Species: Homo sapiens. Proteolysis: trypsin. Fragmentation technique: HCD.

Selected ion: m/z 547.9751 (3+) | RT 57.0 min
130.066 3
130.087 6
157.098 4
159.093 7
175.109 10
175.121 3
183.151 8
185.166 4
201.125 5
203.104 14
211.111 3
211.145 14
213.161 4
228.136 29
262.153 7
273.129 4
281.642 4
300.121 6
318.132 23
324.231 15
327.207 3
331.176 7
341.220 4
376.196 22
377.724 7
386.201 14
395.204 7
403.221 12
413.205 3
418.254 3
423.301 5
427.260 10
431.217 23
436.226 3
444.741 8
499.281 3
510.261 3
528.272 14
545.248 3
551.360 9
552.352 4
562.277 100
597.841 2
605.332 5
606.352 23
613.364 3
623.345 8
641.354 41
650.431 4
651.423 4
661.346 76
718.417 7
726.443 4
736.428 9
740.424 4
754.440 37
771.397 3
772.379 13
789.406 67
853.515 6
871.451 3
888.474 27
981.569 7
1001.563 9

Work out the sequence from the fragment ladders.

Precursor record: m/z 547.9751 | charge 3+ | neutral mass 1640.903 Da.

y series, reading in from the C-terminus, initial value water plus a proton (19.018):
y1 175.121: +156.103 = R
y2 262.153: +87.032 = S
y3 376.196: +114.043 = N
y4 562.277: +186.081 = W
y5 661.346: +99.069 = V
y6 789.406: +128.060 = Q
y7 888.474: +99.068 = V
y8 1001.563: +113.089 = L/I
From the last y ion to the intact peptide (MH+): 640.35 = a gap that this step does not resolve

b series, read from the N-terminus, beginning at a proton (1.007):
b2 203.104: +202.097 = a gap, perhaps A + M, or T + T
b3 318.132: +115.028 = D
b4 431.217: +113.085 = L/I
b5 528.272: +97.055 = P
b6 641.354: +113.082 = L/I
b7 754.440: +113.086 = L/I
b8 853.515: +99.075 = V
b9 981.569: +128.054 = Q

So far the sequence reads (202.097 Da)DLPLLVQVWNSR, with masses in place of the unread parts. L = Leu or Ile.

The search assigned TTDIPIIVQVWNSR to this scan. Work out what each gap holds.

202.097 = TT (calculated 202.095)
Peptide mass: 1640.889 Da (calculated).

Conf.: 0.99
Assignments: 159.093 -> immonium W, 175.109 -> a2, 175.121 -> y1, 183.151 -> internal IP-CO, 185.166 -> internal IV-CO, 203.104 -> b2, 211.145 -> internal IP, 213.161 -> internal IV, 228.136 -> internal VQ, 262.153 -> y2, 273.129 -> y4-NH3++, 281.642 -> y4++, 300.121 -> b3-H2O, 318.132 -> b3, 324.231 -> internal IPI, 327.207 -> internal VQV, 331.176 -> y5++, 341.220 -> internal IVQ, 376.196 -> y3, 386.201 -> y6-H2O++, 395.204 -> y6++, 403.221 -> a4, 413.205 -> b4-H2O, 423.301 -> internal PIIV, 431.217 -> b4, 436.226 -> y7-NH3++, 444.741 -> y7++, 510.261 -> b5-H2O, 528.272 -> b5, 545.248 -> y4-NH3, 551.360 -> internal PIIVQ, 562.277 -> y4, 597.841 -> y10-NH3++, 606.352 -> y10++, 613.364 -> a6, 623.345 -> b6-H2O, 641.354 -> b6, 650.431 -> internal PIIVQV, 661.346 -> y5, 726.443 -> a7, 736.428 -> b7-H2O, 754.440 -> b7, 771.397 -> y6-H2O, 772.379 -> y6-NH3, 789.406 -> y6, 853.515 -> b8, 871.451 -> y7-NH3, 888.474 -> y7, 981.569 -> b9, 1001.563 -> y8